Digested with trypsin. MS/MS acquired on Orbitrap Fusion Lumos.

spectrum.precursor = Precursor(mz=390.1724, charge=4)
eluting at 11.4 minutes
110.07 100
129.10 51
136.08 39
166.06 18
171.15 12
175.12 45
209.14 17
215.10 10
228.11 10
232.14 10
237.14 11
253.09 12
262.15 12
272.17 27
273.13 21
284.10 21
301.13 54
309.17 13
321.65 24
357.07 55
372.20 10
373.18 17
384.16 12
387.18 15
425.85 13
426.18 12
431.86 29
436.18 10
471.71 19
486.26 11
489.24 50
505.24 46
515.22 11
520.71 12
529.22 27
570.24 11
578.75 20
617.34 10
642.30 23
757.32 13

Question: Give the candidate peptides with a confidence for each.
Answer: TYHVDANDHDQSR
Match probability: 99%

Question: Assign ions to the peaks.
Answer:
- 110.07: imm(H)
- 301.13: int(YH)
- 505.24: y(4)
- 175.12: y(1)
- 136.08: imm(Y)
- 431.86: y(11) 3+
- 529.22: y(9) 2+
- 321.65: y(5) 2+
- 642.30: y(5)
- 273.13: int(YH-CO)
- 578.75: y(10) 2+
- 471.71: y(8) 2+
- 373.18: y(3)-NH3
- 209.14: int(HV-CO)
- 757.32: y(6)
- 520.71: y(9)-NH3 2+
- 262.15: y(2)
- 384.16: b(3)-H2O
- 253.09: int(DH)
- 570.24: y(10)-NH3 2+
- 237.14: int(HV)
- 515.22: int(YHVD)
- 215.10: int(VD)
- 436.18: y(7) 2+
- 372.20: y(3)-H2O

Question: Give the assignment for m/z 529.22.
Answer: Ion: y(9) 2+. m/z: 529.22. Corresponds to the last 9 residues (DANDHDQSR), charge 2+.

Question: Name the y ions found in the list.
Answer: y1, y2, y4, y5, y6, y7, y8, y9, y10 and y11.